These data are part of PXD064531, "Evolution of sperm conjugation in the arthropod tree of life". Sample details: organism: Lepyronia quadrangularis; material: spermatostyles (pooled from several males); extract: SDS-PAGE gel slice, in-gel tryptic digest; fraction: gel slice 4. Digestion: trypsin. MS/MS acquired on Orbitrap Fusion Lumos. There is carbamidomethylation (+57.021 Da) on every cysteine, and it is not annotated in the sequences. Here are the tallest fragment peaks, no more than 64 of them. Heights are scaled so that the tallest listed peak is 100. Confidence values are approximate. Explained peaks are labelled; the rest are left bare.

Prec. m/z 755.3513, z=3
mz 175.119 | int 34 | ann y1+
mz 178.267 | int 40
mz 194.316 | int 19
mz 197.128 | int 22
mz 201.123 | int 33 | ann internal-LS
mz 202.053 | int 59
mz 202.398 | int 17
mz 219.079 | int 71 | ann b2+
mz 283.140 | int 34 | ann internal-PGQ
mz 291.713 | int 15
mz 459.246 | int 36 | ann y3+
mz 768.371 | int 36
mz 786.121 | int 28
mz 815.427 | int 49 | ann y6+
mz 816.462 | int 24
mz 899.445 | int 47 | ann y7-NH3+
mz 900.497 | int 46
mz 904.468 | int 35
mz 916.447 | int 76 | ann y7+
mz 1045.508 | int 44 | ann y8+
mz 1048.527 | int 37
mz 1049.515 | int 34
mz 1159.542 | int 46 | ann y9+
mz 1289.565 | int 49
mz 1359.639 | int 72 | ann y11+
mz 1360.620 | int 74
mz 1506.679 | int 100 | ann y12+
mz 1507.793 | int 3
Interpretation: AM[Oxidation]LSGPGQFAENETNEIHFR 0.90
Chemical formula: C97H146N28O33S | Error: -0.3 ppm | Backbone bonds with an ion: 9 of 19 | Order taken from the database: A1-M2, L3-Q8, A10-E11, N15-I17, H18-F19